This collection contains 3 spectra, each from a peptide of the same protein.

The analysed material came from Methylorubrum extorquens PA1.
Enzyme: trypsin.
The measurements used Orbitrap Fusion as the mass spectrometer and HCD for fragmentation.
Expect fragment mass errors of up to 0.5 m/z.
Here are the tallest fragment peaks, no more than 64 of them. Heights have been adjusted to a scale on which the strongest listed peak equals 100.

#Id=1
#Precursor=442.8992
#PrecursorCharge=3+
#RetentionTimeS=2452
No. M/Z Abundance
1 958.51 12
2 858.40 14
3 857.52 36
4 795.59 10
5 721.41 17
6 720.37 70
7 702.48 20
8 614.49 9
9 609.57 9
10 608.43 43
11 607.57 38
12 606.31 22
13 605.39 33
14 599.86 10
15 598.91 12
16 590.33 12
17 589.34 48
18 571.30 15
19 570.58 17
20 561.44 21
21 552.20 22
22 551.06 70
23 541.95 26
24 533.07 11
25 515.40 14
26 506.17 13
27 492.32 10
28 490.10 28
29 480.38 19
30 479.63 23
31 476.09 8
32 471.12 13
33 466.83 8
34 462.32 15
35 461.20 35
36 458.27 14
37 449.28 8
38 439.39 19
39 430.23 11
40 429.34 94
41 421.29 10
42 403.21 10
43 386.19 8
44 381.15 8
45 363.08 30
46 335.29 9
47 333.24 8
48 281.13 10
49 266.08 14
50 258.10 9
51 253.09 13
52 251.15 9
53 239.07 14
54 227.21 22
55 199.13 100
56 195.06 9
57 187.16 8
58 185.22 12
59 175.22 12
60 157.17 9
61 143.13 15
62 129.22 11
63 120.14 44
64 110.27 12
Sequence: LLAATHDLEGMR, 99%
Peak identities: 110.27 = immonium H; 157.17 = y(1)-H2O; 175.22 = y(1); 199.13 = a(2); 227.21 = b(2); 363.08 = y(3); 429.34 = y(7)^2; 479.63 = y(8)^2; 492.32 = y(4); 515.40 = y(9)^2; 551.06 = y(10)^2; 605.39 = y(5); 607.57 = y(11)^2; 720.37 = y(6); 721.41 = y(6) 13C; 857.52 = y(7); 858.40 = y(7) 13C; 958.51 = y(8)

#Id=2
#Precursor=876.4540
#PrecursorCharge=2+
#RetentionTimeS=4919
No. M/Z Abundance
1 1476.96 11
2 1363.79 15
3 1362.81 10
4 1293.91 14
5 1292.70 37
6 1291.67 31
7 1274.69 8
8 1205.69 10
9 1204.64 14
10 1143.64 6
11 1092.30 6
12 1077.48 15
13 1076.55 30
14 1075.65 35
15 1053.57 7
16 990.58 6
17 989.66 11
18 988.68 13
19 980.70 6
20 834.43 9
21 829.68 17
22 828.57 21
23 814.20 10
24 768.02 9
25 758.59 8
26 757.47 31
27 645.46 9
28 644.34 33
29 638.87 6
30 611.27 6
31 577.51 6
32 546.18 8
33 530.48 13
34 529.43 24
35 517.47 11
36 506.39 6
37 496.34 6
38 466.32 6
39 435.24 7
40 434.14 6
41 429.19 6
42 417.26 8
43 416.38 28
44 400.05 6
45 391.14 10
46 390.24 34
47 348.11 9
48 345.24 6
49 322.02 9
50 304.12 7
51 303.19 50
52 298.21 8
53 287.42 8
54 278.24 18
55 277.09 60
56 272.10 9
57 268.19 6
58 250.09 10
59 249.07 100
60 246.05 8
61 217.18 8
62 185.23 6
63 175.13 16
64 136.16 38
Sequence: YILASESC[+57.0215]ALDIIGAR, 99%
Peak identities: 175.13 = y(1); 246.05 = y(2); 249.07 = a(2); 277.09 = b(2); 303.19 = y(3); 390.24 = b(3); 391.14 = b(3) 13C; 416.38 = y(4); 417.26 = y(4) 13C; 529.43 = y(5); 644.34 = y(6); 645.46 = y(6) 13C; 757.47 = y(7); 758.59 = y(7) 13C; 828.57 = y(8); 988.68 = y(9); 989.66 = y(9) 13C; 1075.65 = y(10); 1076.55 = y(10) 13C; 1204.64 = y(11); 1205.69 = y(11) 13C; 1274.69 = y(12)-NH3; 1291.67 = y(12); 1362.81 = y(13)

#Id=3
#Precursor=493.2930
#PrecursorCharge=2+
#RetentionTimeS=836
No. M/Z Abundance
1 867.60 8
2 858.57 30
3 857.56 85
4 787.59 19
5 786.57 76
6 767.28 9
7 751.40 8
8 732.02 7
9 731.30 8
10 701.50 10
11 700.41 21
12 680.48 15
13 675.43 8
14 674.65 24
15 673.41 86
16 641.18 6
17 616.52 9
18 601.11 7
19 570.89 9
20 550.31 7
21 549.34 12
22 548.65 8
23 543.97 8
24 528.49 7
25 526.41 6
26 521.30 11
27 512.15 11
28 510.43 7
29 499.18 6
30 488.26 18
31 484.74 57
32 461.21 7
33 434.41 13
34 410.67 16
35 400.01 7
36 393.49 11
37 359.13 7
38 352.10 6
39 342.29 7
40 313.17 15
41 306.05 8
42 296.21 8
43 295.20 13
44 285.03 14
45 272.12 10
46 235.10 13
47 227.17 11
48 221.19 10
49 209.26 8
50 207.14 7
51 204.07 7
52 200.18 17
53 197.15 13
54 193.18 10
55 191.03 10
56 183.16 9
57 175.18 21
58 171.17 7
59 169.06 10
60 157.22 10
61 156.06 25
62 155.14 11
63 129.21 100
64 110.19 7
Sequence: KAIGQELAR, 99%
Peak identities: 175.18 = y(1); 183.16 = b(2)-NH3; 200.18 = b(2); 295.20 = b(3)-H2O; 313.17 = b(3); 359.13 = y(3); 484.74 = parent-H2O^2; 488.26 = y(4); 616.52 = y(5); 673.41 = y(6); 786.57 = y(7); 787.59 = y(7) 13C; 857.56 = y(8); 858.57 = y(8) 13C

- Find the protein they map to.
  Amidophosphoribosyltransferase (purF, A0A1S1P706).

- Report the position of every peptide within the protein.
  YILASESCALDIIGAR (212-227), KAIGQELAR (283-291), LLAATHDLEGMR (417-428).

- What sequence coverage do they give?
  They cover 8% of the protein, 37 of its 491 residues.